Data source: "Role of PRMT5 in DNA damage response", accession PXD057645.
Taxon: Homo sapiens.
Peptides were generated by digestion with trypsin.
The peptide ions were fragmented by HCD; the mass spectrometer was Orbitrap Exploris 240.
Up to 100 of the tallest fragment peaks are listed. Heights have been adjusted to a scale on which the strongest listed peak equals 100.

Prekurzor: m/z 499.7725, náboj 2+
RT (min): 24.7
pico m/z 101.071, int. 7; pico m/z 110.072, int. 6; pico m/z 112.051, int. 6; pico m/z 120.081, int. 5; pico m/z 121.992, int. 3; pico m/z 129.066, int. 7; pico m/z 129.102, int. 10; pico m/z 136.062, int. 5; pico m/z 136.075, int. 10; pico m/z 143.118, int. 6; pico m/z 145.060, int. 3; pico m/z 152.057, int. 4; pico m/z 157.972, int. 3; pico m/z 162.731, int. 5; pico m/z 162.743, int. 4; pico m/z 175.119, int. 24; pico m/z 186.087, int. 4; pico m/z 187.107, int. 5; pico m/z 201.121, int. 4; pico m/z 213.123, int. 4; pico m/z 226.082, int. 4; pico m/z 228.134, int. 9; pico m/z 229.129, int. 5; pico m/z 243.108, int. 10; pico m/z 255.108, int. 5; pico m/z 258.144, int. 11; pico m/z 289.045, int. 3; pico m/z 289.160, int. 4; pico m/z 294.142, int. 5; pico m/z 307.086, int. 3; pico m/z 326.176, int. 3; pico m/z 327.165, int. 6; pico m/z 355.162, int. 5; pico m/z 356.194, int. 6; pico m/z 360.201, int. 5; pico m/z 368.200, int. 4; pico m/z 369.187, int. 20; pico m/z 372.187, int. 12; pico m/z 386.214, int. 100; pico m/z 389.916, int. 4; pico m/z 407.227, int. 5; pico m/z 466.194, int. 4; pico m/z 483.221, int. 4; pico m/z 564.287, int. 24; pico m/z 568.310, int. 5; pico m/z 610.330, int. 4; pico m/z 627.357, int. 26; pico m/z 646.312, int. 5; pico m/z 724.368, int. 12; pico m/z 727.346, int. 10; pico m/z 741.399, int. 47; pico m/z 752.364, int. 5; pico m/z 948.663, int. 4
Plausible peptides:
1) SGLNQIPNR: 0.99
Chemical formula: C41H71N15O14
Calculated mass: 997.5305 Da
Share of listed intensity explained: 60%
Cleavages seen: 6 of 8
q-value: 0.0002
Order taken from the database: S1-G2, Q5-I6
Fragment matches: 101.071 immonium Q | 145.060 b2 | 175.119 y1 | 228.134 internal LN | 243.108 internal NQ | 258.144 b3 | 289.160 y2 | 355.162 b4-NH3 | 356.194 internal LNQ | 369.187 y3-NH3 | 372.187 b4 | 386.214 y3 | 483.221 b5-NH3 | 610.330 y5-NH3 | 627.357 y5 | 724.368 y6-NH3 | 741.399 y6